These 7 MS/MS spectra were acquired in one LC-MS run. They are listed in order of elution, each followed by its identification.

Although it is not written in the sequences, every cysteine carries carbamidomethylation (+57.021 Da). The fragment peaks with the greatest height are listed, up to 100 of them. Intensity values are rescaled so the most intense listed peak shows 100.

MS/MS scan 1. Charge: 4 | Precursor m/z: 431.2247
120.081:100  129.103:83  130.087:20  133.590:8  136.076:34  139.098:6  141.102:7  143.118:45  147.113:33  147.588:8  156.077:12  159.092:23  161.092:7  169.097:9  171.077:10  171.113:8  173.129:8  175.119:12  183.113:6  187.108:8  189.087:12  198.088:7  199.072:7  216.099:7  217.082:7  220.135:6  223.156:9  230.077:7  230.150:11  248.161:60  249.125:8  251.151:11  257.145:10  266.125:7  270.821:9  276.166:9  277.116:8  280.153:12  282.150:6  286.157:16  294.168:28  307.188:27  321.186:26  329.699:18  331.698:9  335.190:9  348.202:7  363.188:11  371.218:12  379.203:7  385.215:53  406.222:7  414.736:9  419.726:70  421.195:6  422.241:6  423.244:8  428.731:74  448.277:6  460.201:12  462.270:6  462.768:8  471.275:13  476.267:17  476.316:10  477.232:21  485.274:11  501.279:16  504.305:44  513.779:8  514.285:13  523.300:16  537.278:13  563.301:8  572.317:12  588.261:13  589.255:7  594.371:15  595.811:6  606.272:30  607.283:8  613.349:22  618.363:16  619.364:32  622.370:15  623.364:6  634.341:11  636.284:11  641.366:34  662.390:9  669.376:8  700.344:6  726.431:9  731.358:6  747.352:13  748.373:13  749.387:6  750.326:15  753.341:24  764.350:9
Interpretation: RHPLHQSLFENDTK
Assignment confidence: high, 99%
Also possible: n/a
Matched intensity: 56%; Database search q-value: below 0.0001
Ions assigned: 120.08 is immonium F | 129.10 is y1-H2O | 428.73 is b7++ | 419.73 is b7-H2O++ | 248.16 is y2 | 385.22 is b6++ | 504.31 is b4 | 641.37 is b5 | 147.11 is y1 | 606.27 is y5 | 294.17 is b2 | 321.19 is b5++ | 753.34 is y6 | 477.23 is y4 | 130.09 is y1-NH3 | 476.27 is b8-H2O++ | 286.16 is b7+++ | 588.26 is y5-H2O | 460.20 is y4-NH3 | 189.09 is int(DT-CO) | 363.19 is y3 | 230.15 is y2-H2O | 251.15 is int(LH) | 485.27 is b8++ | 257.15 is b6+++ | 223.16 is int(LH-CO) | 147.59 is b2++ | 249.13 is int(FE-CO) | 187.11 is b3-H2O++ | 277.12 is int(FE) | 198.09 is int(QS-H2O) | 199.07 is int(DT-H2O) | 217.08 is int(DT) | 266.13 is int(HQ) | 216.10 is int(QS) | 230.08 is int(ND) | 348.20 is int(HPL)

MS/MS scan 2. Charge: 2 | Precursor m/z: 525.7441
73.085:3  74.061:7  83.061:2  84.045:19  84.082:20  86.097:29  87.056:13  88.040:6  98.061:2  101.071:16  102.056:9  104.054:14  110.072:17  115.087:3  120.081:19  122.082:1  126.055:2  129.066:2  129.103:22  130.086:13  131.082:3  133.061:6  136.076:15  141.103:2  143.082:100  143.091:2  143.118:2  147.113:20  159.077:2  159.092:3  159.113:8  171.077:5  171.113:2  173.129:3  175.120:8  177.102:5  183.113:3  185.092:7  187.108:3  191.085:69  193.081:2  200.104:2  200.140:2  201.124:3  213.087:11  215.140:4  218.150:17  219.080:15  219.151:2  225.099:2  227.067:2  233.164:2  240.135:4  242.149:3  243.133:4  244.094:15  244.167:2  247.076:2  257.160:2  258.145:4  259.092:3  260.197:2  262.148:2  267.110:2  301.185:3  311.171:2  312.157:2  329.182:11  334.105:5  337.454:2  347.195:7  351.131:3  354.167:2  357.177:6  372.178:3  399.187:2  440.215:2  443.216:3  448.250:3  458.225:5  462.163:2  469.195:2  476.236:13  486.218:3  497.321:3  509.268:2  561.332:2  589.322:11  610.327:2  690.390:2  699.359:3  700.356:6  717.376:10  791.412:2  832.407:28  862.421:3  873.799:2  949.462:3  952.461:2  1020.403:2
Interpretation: SMDQLEEAK
Assignment confidence: high, 99%
Also possible: n/a
Matched intensity: 52%; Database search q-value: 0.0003
Ions assigned: 191.09 is a2 | 86.10 is immonium L/I | 832.41 is y7 | 129.10 is y1-H2O | 147.11 is y1 | 84.08 is immonium K-NH3 | 84.05 is immonium E-H2O | 218.15 is y2 | 101.07 is immonium Q | 219.08 is b2 | 104.05 is immonium M | 130.09 is y1-NH3 | 476.24 is y4 | 589.32 is y5 | 329.18 is y3-H2O | 717.38 is y6 | 102.06 is immonium E | 347.20 is y3 | 700.36 is y6-NH3 | 88.04 is immonium D | 357.18 is int(DQL) | 334.11 is b3 | 458.23 is y4-H2O | 201.12 is y2-NH3 | 486.22 is int(DQLE) | 372.18 is int(LEE) | 443.22 is int(LEEA) | 699.36 is y6-H2O | 200.14 is y2-H2O | 462.16 is b4 | 354.17 is int(LEE-H2O)

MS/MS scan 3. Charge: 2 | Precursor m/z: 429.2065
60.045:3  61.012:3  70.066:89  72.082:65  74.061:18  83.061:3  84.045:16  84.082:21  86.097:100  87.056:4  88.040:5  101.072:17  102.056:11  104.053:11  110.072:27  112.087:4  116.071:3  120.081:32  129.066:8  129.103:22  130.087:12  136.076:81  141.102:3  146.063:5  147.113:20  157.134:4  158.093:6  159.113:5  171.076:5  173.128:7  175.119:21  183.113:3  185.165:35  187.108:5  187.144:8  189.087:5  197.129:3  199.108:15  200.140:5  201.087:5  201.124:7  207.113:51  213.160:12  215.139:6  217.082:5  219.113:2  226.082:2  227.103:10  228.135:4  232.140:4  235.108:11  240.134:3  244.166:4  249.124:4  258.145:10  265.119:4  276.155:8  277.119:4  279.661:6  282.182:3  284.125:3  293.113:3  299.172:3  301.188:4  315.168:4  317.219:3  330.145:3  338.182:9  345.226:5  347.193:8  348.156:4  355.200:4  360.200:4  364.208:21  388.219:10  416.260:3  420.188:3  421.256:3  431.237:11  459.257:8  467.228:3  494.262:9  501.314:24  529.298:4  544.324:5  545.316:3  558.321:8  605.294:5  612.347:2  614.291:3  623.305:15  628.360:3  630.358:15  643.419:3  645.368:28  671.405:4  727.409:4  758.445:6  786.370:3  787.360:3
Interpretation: AYEFAEK
Assignment confidence: high, 99%
Also possible: n/a
Matched intensity: 30%; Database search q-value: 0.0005
Ions assigned: 136.08 is immonium Y | 207.11 is a2 | 120.08 is immonium F | 129.10 is y1-H2O | 84.08 is immonium K-NH3 | 147.11 is y1 | 84.05 is immonium E-H2O | 623.31 is y5 | 130.09 is y1-NH3 | 102.06 is immonium E | 235.11 is b2 | 258.15 is y2-H2O | 494.26 is y4 | 347.19 is y3 | 276.16 is y2 | 605.29 is y5-H2O | 348.16 is int(EFA) | 786.37 is y6 | 330.15 is int(EFA-H2O)
Likely co-fragmented peptide: GAPEGVLGR, 2+, precursor 428.24. Ions: 129.07 is b2 | 175.12 is y1 | 232.14 is y2 | 345.23 is y3 | 501.31 is y5 | 630.36 is y6 | 727.41 is y7

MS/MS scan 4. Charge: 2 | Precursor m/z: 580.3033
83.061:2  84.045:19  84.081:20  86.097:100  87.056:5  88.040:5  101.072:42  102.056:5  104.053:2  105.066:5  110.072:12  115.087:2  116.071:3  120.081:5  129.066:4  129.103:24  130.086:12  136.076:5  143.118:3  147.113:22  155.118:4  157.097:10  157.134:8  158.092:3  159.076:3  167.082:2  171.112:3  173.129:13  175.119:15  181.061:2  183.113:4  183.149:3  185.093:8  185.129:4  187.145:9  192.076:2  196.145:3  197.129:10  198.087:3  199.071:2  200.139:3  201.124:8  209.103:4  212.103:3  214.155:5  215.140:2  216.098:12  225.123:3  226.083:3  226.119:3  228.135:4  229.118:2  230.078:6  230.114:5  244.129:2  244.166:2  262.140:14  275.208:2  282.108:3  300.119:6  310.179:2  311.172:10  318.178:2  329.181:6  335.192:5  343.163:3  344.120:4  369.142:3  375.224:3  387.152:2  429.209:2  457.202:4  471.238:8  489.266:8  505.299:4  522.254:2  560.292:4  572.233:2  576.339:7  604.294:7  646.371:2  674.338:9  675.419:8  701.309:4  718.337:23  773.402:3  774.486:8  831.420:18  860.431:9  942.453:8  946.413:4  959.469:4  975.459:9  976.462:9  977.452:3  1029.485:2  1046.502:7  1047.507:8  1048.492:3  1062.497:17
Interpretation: LSQINDNLDK
Assignment confidence: high, 99%
Also possible: n/a
Matched intensity: 55%; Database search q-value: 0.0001
Ions assigned: 86.10 is immonium L/I | 101.07 is immonium Q | 129.10 is y1-H2O | 718.34 is y6 | 147.11 is y1 | 84.08 is immonium K-NH3 | 84.05 is immonium Q-NH3 | 831.42 is y7 | 262.14 is y2 | 173.13 is a2 | 130.09 is y1-NH3 | 311.17 is b3-H2O | 942.45 is y8-NH3 | 201.12 is b2 | 471.24 is y8-H2O++ | 489.27 is y4 | 1047.51 is y9 iso1 | 1046.50 is y9 | 604.29 is y5 | 329.18 is b3 | 87.06 is immonium N | 88.04 is immonium D | 701.31 is y6-NH3 | 457.20 is int(INDN) | 344.12 is int(NDN) | 183.11 is b2-H2O | 375.22 is y3 | 343.16 is int(IND) | 1029.49 is y9-NH3 | 244.13 is y2-H2O

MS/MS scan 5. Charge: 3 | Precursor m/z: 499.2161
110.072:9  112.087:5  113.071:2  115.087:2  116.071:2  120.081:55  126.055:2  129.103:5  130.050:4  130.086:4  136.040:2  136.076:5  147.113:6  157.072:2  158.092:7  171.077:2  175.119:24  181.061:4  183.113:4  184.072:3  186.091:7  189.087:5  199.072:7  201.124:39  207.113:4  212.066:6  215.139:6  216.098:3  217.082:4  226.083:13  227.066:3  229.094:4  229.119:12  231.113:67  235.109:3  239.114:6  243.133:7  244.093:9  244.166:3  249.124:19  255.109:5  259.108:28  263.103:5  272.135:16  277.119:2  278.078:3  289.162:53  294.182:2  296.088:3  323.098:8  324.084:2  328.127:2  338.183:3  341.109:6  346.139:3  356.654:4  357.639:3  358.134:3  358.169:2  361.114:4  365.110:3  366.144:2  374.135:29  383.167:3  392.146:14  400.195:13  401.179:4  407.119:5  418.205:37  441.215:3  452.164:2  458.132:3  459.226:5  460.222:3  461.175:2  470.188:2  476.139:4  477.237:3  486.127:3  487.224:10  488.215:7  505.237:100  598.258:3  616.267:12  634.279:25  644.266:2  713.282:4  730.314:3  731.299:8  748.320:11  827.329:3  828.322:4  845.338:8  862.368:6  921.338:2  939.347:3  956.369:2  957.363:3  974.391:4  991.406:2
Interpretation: EFDLENNESENR
Assignment confidence: high, 99%
Also possible: n/a
Matched intensity: 69%; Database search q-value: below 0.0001
Ions assigned: 505.24 is b4 | 120.08 is immonium F | 289.16 is y2 | 201.12 is int(DL-CO) | 418.21 is y3 | 374.14 is b3-H2O | 259.11 is b2-H2O | 634.28 is b5 | 175.12 is y1 | 249.12 is a2 | 272.14 is y2-NH3 | 392.15 is b3 | 400.20 is y3-H2O | 226.08 is int(EN-H2O) | 616.27 is b5-H2O | 229.12 is int(DL) | 748.32 is b6 | 487.22 is b4-H2O | 244.09 is int(EN) | 731.30 is b6-NH3 | 845.34 is b7-NH3 | 158.09 is y1-NH3 | 243.13 is int(LE) | 488.22 is y4-NH3 | 199.07 is int(ES-H2O) | 215.14 is int(LE-CO) | 862.37 is b7 | 112.09 is immonium R-NH3 | 189.09 is int(ES-CO) | 263.10 is int(FD) | 217.08 is int(ES) | 229.09 is int(NN) | 401.18 is y3-NH3 | 974.39 is b8-NH3 | 216.10 is int(EN-CO) | 477.24 is a4 | 235.11 is int(FD-CO) | 730.31 is b6-H2O | 991.41 is b8 | 277.12 is b2

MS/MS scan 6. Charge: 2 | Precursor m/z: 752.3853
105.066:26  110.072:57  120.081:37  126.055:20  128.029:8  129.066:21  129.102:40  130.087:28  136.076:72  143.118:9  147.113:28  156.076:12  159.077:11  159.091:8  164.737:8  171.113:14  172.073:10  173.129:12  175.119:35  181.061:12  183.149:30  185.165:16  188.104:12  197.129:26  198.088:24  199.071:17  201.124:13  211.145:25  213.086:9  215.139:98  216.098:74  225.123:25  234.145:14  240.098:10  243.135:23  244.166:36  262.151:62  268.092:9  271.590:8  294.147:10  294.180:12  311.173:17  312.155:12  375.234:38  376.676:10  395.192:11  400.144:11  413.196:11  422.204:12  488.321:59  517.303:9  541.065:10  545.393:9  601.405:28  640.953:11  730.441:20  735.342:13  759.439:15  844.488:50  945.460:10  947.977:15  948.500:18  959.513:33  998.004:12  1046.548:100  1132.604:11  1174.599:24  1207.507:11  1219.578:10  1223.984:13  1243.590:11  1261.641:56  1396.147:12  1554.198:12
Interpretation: ELSQSDNEILISR
Assignment confidence: high, 99%
Also possible: n/a
Matched intensity: 39%; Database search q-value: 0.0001
Ions assigned: 1046.55 is y9 | 215.14 is a2 | 262.15 is y2 | 488.32 is y4 | 1261.64 is y11 | 844.49 is y7 | 375.23 is y3 | 175.12 is y1 | 959.51 is y8 | 601.41 is y5 | 225.12 is b2-H2O | 1174.60 is y10 | 243.14 is b2 | 730.44 is y6 | 312.16 is b3-H2O

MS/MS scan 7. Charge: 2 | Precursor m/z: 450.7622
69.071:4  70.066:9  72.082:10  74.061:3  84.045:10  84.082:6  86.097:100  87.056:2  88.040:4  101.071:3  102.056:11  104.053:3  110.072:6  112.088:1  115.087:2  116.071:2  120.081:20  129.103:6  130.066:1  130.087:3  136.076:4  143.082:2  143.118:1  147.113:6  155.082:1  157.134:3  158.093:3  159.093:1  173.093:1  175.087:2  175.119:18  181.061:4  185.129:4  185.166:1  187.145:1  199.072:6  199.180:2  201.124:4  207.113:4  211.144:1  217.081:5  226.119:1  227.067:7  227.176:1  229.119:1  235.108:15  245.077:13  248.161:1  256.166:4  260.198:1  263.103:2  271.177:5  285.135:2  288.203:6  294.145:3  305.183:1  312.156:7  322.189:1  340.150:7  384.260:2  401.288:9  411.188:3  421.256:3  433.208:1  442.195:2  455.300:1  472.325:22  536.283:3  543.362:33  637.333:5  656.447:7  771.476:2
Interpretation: EDIAALLR
Assignment confidence: high, 99%
Also possible: n/a
Matched intensity: 64%; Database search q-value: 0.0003
Ions assigned: 86.10 is immonium L/I | 543.36 is y5 | 472.33 is y4 | 175.12 is y1 | 245.08 is b2 | 102.06 is a1 | 84.05 is immonium E-H2O | 401.29 is y3 | 227.07 is b2-H2O | 340.15 is b3-H2O | 656.45 is y6 | 288.20 is y2 | 217.08 is a2 | 271.18 is y2-NH3 | 256.17 is int(IAA) | 201.12 is int(DI-CO) | 88.04 is immonium D | 185.13 is int(IA) | 158.09 is y1-NH3 | 411.19 is b4-H2O | 157.13 is int(IA-CO) | 115.09 is int(AA-CO) | 199.18 is int(LL-CO) | 384.26 is y3-NH3 | 771.48 is y7 | 143.08 is int(AA) | 112.09 is immonium R-NH3 | 227.18 is int(LL) | 455.30 is y4-NH3 | 229.12 is int(DI)

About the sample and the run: Enzymatic digestion was performed using trypsin. Fragmentation was done with HCD.